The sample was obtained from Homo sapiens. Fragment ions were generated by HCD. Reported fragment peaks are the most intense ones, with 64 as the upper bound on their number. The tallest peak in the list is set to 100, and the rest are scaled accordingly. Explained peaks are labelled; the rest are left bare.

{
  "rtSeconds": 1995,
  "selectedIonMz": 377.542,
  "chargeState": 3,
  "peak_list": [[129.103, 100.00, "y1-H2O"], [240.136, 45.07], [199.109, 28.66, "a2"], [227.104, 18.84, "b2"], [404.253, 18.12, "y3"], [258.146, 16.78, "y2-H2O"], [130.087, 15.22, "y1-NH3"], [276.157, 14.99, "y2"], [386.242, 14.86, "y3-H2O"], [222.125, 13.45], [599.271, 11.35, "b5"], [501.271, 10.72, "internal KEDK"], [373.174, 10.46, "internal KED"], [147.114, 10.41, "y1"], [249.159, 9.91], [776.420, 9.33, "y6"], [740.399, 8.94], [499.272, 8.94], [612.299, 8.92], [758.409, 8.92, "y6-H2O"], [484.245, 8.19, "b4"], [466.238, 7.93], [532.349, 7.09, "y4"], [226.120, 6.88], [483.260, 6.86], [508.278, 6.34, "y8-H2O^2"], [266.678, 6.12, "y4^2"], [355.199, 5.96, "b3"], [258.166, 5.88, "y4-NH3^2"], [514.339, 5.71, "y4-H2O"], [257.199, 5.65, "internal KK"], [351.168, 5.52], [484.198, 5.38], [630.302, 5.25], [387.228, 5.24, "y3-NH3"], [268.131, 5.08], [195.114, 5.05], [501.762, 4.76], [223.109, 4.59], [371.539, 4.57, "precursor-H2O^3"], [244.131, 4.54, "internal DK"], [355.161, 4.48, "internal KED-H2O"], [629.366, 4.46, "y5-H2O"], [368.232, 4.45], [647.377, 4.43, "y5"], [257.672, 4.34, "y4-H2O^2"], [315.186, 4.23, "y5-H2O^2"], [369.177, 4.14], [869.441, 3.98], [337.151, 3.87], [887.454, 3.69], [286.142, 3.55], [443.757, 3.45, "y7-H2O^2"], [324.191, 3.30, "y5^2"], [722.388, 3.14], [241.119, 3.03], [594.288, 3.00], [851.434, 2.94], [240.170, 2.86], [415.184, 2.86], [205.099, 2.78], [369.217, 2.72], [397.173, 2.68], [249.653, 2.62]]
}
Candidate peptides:
1. PEKEDKKEK	0.99
PTMs: none
Theoretical neutral mass: 1129.5979 Da
Matched intensity: 65%